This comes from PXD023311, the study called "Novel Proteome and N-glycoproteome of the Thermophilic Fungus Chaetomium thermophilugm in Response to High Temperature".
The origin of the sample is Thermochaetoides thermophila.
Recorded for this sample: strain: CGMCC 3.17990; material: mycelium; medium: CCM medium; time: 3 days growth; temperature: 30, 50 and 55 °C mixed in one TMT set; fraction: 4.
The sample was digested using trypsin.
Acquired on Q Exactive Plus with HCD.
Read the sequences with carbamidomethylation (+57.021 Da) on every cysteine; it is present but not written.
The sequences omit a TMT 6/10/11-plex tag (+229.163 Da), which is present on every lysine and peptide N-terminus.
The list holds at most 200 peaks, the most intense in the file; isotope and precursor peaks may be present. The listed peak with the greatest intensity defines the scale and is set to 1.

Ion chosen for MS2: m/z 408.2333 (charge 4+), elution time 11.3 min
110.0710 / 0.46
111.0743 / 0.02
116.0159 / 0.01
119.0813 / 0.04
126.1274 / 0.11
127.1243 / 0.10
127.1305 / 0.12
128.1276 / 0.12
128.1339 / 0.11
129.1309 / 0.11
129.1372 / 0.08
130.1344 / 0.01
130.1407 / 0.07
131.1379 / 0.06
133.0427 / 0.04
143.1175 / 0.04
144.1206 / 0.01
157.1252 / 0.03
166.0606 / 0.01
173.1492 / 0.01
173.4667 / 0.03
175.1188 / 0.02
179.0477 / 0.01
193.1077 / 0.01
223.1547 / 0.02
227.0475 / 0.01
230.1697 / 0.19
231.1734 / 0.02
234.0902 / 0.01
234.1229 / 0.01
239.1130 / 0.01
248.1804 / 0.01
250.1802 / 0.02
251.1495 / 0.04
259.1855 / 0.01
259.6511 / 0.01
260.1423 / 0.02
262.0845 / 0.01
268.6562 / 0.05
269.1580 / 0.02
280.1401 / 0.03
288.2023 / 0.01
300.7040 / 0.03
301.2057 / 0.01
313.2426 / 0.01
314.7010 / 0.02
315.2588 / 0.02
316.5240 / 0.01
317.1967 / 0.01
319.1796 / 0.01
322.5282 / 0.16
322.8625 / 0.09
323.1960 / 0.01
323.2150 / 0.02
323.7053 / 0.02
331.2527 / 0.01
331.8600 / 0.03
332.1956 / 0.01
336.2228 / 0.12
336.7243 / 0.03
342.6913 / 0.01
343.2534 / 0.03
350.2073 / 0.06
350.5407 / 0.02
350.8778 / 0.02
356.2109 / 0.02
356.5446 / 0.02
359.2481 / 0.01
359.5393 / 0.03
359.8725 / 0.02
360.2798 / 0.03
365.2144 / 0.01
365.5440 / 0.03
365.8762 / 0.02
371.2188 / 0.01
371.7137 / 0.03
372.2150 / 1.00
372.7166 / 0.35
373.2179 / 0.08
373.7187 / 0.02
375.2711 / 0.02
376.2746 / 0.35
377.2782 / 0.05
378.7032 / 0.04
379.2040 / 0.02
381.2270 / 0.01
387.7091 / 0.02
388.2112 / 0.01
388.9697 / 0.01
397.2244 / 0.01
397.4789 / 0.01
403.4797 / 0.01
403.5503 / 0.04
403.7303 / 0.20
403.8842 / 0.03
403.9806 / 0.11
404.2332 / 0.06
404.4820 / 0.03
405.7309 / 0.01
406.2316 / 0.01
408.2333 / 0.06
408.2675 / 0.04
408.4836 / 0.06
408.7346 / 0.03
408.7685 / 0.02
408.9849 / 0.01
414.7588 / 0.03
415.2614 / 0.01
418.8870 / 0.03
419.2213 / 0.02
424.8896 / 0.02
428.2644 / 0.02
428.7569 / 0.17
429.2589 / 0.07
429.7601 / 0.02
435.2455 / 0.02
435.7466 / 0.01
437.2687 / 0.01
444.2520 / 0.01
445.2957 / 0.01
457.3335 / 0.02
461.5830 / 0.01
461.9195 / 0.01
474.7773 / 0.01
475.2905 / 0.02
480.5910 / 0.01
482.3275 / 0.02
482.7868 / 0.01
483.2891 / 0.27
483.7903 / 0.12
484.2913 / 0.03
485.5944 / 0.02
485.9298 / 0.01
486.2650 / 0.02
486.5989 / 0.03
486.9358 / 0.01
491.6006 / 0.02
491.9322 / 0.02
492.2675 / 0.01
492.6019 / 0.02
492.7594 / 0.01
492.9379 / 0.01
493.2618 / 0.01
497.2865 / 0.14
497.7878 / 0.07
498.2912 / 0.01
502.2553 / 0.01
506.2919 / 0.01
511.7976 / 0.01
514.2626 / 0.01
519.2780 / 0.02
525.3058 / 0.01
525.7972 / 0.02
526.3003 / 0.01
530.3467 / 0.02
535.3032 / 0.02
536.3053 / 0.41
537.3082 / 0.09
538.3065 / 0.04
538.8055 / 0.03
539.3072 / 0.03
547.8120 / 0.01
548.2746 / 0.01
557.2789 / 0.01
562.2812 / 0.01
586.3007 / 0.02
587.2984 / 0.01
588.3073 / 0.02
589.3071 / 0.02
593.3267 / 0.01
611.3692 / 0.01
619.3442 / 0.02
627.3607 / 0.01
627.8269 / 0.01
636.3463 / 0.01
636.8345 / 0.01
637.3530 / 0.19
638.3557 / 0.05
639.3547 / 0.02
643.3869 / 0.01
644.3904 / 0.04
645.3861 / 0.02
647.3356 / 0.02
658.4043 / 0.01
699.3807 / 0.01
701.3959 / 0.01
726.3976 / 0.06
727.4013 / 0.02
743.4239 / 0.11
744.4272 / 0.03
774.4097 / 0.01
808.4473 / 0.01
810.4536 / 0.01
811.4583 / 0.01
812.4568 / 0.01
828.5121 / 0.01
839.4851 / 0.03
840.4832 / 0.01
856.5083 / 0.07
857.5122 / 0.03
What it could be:
1) LREDLHTCK (99%)
Modified residues: only the fixed ones; Molecular formula: C64[13C]8H122N18[15N]2O20S; Theoretical neutral mass: 1628.9074 Da; Bond coverage: 8 of 8; Taxon: Chaetomium thermophilum; Neutral mass: 1628.904 Da; Residues whose order the peaks leave open: none
Assignments:
110.0710: H immonium
111.0743: H immonium isotope
126.1274: tag reporter
127.1243: tag reporter
127.1305: tag reporter
128.1276: tag reporter
128.1339: tag reporter
129.1309: tag reporter
129.1372: tag reporter
130.1344: tag reporter
130.1407: tag reporter
131.1379: tag reporter
133.0427: C(cam) immonium
223.1547: int. LH-CO
230.1697: cleaved tag
231.1734: cleaved tag isotope
234.0902: int. TC-CO
239.1130: int. HT
250.1802: b2++
251.1495: int. LH
260.1423: y2-NH3++
262.0845: int. TC
268.6562: y2++
269.1580: y2++ isotope
314.7010: b3++
315.2588: a1
319.1796: y3++
331.8600: b6+++
332.1956: b6+++ isotope
343.2534: b1
359.2481: y1-NH3
365.5440: b7+++
365.8762: b7+++ isotope
372.2150: b4++
372.7166: b4++ isotope
373.2179: b4++ 2nd isotope
373.7187: b4++ 3rd isotope
376.2746: y1
377.2782: y1 isotope
378.7032: y4-H2O++
379.2040: y4-H2O++ isotope
387.7091: y4++
388.2112: y4++ isotope
403.7303: precursor-H2O++++
403.9806: precursor-NH3++++
404.2332: precursor-NH3++++ isotope
404.4820: precursor-NH3++++ 2nd isotope
408.2333: precursor++++
408.4836: precursor++++ isotope
408.7346: precursor++++ 2nd isotope
408.9849: precursor++++ 3rd isotope
418.8870: b8+++
419.2213: b8+++ isotope
428.7569: b5++
429.2589: b5++ isotope
429.7601: b5++ 2nd isotope
435.2455: y5-H2O++
435.7466: y5-H2O++ isotope
444.2520: y5++
482.3275: b2-NH3
492.7594: y6-H2O++
493.2618: y6-H2O++ isotope
497.2865: b6++
497.7878: b6++ isotope
498.2912: b6++ 2nd isotope
514.2626: int. REDL
519.2780: y2-NH3
536.3053: y2
537.3082: y2 isotope
538.3065: y2 2nd isotope
539.3072: y2 3rd isotope
547.8120: b7++
557.2789: y7-H2O++
611.3692: b3-NH3
619.3442: y3-H2O
627.8269: b8++
637.3530: y3
638.3557: y3 isotope
639.3547: y3 2nd isotope
726.3976: b4-NH3
727.4013: b4-NH3 isotope
743.4239: b4
744.4272: b4 isotope
774.4097: y4
828.5121: a5
839.4851: b5-NH3
840.4832: b5-NH3 isotope
856.5083: b5
857.5122: b5 isotope